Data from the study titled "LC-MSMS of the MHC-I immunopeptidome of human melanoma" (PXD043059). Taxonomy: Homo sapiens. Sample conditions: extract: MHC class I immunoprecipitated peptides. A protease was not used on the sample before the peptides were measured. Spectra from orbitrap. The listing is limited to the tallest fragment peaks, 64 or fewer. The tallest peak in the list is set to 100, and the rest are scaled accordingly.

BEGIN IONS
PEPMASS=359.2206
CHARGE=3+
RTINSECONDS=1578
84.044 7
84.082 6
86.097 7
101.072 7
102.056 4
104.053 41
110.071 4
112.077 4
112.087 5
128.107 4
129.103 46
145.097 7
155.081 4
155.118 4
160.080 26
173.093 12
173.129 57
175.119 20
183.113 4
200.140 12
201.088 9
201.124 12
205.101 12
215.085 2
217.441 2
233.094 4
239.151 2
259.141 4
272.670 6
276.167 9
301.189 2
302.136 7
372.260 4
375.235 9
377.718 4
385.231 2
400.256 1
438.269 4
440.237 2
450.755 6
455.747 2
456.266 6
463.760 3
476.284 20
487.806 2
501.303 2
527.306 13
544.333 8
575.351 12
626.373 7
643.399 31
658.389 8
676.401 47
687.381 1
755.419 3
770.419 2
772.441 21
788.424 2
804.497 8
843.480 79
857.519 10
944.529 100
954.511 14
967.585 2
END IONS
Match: TVAKTVTVTR
Estimated confidence: 0.99
Alternative assignments: none close
PTMs: none
Formula: C46H86N14O15
Error: +0.2 ppm
Protein's organism: Homo sapiens
Explained peaks:
y1 175.119
y2 276.167
y3 375.235
y4 476.284
y5 575.351
y6 676.401
y7 804.497
y8^2+ 438.269
y9^2+ 487.806
b2 201.124
b4 400.256
b5 501.303
y2-17 259.141
y6-18 658.389
y8-18 857.519
b2-18 183.113
a2 173.129
a4 372.260
AKT internal 301.189
Imm-K-17 84.082
Imm-R-17 112.087